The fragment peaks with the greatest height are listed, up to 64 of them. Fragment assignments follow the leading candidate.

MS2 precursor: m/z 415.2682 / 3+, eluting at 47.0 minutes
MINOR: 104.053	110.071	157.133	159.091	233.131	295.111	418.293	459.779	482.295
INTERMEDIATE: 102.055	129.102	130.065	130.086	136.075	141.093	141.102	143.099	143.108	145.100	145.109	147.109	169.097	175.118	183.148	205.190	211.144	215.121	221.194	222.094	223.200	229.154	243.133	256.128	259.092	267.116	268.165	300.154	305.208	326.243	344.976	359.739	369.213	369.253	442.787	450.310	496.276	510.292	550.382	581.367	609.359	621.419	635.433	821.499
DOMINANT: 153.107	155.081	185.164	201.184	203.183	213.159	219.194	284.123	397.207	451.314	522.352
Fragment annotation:
451.314,y_1 +K(+304.21)
522.352,y_2 +A
635.433,y_3 +L
821.499,y_5 +GE
459.779,y_6^2 +P
213.159,b_2 +LV
326.243,b_3 +L
609.359,b_6 +PGE
185.164,a_2
581.367,a_6
268.165,LPG internal
284.123,PGE internal
300.154,GEL internal
397.207,LPGE internal
102.055,E immonium
Top candidate: LVLPGELAK(+304.21)
Confidence: 99%
PTMs: an iTRAQ 8-plex tag on K9; Elemental formula: C51[13C]7H102N13[15N]O15; Theoretical neutral mass: 1242.7854 Da; Precursor error: -2.1 ppm; Share of listed intensity explained: 45%; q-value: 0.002; Measured neutral mass: 1242.783 Da; Stretches of unproven order: L1-V2, G5-E6

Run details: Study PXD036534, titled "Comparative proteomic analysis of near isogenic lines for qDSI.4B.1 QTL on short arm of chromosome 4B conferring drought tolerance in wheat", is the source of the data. Organism: Triticum aestivum. The sample: strain: near-isogenic line pair qDSI.4B.1-8; material: flag leaf; time: 7 days after anthesis; fraction: 8. The proteins had been digested by trypsin. Instrument = Q Exactive HF.